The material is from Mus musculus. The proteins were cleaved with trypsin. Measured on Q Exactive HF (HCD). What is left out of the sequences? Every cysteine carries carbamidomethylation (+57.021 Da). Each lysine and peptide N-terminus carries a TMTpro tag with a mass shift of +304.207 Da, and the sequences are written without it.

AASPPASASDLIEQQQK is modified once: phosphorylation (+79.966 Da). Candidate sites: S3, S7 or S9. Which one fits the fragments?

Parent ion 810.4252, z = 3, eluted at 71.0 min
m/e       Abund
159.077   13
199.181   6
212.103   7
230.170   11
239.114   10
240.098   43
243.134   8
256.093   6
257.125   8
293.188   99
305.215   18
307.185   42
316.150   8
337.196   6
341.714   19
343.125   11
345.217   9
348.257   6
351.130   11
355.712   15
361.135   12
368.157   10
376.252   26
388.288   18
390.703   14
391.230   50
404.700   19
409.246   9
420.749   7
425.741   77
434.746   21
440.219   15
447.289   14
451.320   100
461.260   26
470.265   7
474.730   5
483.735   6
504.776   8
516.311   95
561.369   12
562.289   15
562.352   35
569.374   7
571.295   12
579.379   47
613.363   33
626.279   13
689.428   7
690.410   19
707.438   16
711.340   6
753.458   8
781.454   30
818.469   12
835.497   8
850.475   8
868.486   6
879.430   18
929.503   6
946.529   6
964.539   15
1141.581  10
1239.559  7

site: S3 | peptide: AAS[Phospho]PPASASDLIEQQQK. ion(s): b4 at 711.340 and b6 at 879.430 | fits: S3 | does not fit: S7. ion(s): b4 at 711.340 and b6 at 879.430 | fits: S3 | does not fit: S9.

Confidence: 0.99
Assigned peaks: AS internal (159.077) | IE internal (243.134) | QQ internal (257.125) | intact tag (305.215) | SDL internal (316.150) | a1 (348.257) | SASD internal (361.135) | b1 (376.252) | b2 (447.289) | y1 (451.320) | b3-H3PO4 (516.311) | y2-H2O (561.369) | y2-NH3 (562.352) | y2 (579.379) | b4-H3PO4 (613.363) | y3-H2O (689.428) | y3-NH3 (690.410) | y3 (707.438) | b4 (711.340) | b6-H3PO4 (781.454) | y4-NH3 (818.469) | y4 (835.497) | b7-H3PO4 (868.486) | b6 (879.430) | y5-H2O (946.529) | y5 (964.539) | b10-H3PO4 (1141.581) | b10 (1239.559)